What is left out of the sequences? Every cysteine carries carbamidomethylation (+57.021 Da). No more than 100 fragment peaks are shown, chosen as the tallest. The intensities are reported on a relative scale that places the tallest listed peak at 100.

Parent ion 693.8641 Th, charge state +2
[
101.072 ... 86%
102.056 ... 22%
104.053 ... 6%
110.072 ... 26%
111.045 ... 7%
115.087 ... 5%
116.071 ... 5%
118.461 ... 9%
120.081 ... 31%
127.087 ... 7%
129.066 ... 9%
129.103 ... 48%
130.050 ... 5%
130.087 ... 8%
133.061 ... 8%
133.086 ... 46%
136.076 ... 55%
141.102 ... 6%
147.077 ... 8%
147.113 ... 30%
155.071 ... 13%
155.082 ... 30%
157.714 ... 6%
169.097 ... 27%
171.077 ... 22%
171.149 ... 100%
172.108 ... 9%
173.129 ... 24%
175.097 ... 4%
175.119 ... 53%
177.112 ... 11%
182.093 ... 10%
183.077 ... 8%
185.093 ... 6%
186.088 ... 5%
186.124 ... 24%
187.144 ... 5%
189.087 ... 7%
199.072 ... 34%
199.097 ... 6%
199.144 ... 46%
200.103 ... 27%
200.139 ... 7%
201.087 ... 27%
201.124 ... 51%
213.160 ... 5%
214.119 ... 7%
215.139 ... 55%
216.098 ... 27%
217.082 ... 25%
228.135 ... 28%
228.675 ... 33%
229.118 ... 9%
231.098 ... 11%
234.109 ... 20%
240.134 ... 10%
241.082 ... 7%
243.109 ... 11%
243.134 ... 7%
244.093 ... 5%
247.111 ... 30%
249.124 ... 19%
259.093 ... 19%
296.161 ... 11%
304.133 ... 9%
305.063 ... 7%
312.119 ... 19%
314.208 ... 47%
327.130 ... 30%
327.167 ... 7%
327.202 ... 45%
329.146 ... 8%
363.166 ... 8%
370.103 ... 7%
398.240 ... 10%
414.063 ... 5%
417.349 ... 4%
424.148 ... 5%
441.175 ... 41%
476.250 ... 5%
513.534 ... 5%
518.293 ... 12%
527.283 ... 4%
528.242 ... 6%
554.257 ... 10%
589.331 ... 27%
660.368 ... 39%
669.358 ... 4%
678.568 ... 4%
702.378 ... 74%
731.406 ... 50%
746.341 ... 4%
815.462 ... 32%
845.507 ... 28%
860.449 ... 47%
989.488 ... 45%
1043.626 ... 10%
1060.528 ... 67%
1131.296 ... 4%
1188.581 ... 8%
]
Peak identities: 175.119 (y1), 518.293 (y4), 589.331 (y5), 660.368 (y6), 731.406 (y7), 860.449 (y8), 989.488 (y9), 1060.528 (y10), 1188.581 (y11), 199.144 (b2), 327.202 (b3), 398.240 (b4), 527.283 (b5), 171.149 (a2), 214.119 (internal-AAA), 329.146 (internal-QAE), 101.072 (Q immonium), 102.056 (E immonium)
Leading candidate: VVQAEEAAAEITR
Assignment confidence: near certain
Alternative assignments: none
Molecular formula: C58H99N17O22; Calculated monoisotopic mass: 1385.7151 Da; Mass error: -1.0 ppm; Matched intensity: 33%; Bonds covered: 9 of 12; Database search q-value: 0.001; From protein: Nucleolar protein 56 (Nop56, Q9D6Z1); Protein positions: 425-437; Protein's organism: Mus musculus; Precursor neutral mass: 1385.714 Da; Specificity: one end was not made by the enzyme; Stretches of unproven order: E10-T12

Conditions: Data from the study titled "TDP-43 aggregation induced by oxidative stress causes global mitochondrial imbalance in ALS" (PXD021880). Biological source: Mus musculus. Enzyme used for proteolysis: trypsin. What were the spectra measured on? Q Exactive HF. Processing: isotope clusters collapsed and converted to charge 1; other peaks left as measured.